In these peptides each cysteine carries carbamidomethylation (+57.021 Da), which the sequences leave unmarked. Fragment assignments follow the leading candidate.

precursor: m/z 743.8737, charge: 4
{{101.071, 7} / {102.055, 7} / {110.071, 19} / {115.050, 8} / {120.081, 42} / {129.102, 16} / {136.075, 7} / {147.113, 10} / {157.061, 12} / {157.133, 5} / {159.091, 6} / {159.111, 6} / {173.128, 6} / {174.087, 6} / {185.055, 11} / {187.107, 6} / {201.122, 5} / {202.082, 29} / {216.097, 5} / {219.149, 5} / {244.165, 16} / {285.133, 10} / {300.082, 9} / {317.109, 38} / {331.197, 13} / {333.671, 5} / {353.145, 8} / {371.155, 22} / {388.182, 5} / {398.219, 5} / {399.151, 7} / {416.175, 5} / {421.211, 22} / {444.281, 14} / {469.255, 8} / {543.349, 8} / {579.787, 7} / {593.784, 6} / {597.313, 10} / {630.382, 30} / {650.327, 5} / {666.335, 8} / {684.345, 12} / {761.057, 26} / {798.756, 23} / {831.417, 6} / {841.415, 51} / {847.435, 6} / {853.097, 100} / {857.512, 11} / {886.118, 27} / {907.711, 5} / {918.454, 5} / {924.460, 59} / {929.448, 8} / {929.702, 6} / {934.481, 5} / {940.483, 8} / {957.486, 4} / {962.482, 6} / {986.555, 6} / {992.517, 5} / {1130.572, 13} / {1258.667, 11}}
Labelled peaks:
147.113 → y1
159.111 → y3(2+)
1130.572 → y10
1258.667 → y11
761.057 → y20(3+)
798.756 → y21(3+)
853.097 → y22(3+)
886.118 → y23(3+)
924.460 → y24(3+)
962.482 → y25(3+)
202.082 → b2
317.109 → b3
416.175 → b4
129.102 → y1-H2O
185.055 → b2-NH3
300.082 → b3-NH3
399.151 → b4-NH3
174.087 → a2
388.182 → a4
102.055 → imm. E
110.071 → imm. H
120.081 → imm. F
136.075 → imm. Y
Hits:
- SNDVYLPRDEAFGHLKSSDFLTYGLK (90%)
Modifications: none
Calculated monoisotopic mass: 2971.4716 Da
Error: -2.0 ppm

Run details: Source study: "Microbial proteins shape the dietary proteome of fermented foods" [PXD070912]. Experimental condition: material: tempeh; extract: SDS lysate, S-Trap tryptic peptides. enzyme=trypsin. Acquisition: HCD on Orbitrap Exploris 480.